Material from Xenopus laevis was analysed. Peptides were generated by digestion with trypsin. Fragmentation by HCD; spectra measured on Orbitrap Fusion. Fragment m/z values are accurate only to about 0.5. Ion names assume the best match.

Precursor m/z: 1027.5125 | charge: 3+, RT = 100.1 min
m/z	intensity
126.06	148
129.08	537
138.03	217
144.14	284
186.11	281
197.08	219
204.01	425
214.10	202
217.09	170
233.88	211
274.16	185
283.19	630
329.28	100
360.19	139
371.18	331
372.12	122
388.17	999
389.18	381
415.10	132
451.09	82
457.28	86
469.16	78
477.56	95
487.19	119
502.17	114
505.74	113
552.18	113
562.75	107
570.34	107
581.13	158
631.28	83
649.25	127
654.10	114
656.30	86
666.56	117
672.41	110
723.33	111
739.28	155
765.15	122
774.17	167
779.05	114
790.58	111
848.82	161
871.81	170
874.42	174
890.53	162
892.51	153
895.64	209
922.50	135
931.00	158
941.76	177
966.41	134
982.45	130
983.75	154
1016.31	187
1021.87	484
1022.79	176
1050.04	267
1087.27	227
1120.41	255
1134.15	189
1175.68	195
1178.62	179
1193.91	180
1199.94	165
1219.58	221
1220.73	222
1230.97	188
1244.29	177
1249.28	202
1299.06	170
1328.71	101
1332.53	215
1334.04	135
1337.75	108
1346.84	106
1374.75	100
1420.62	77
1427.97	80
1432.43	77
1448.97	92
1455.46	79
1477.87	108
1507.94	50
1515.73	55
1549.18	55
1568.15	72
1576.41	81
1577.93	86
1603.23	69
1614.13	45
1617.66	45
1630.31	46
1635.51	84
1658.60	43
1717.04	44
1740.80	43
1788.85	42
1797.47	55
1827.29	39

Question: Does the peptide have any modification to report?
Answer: Nope.

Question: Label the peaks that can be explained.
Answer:
129.08 → y1-H2O
1021.87 → prec-H2O^3
371.18 → b3
1120.41 → y9
1219.58 → y10
1332.53 → y11
214.10 → a2
1299.06 → y21^2
890.53 → y7
581.13 → b5-NH3
922.50 → b15-H2O^2
966.41 → b8-NH3
649.25 → y5
502.17 → y4
1337.75 → b22-H2O^2
1346.84 → b22^2 or y22-H2O^2
631.28 → y5-H2O
1420.62 → y23^2
1788.85 → y15-H2O

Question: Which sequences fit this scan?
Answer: QLENLEQQKYDDEDIVDDIKFLLEK
Posterior probability: 90%

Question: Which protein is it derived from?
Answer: V-type proton ATPase subunit H (atp6v1h.L, Q5BIX5), residues 313 to 337 (shared; other genes: 1).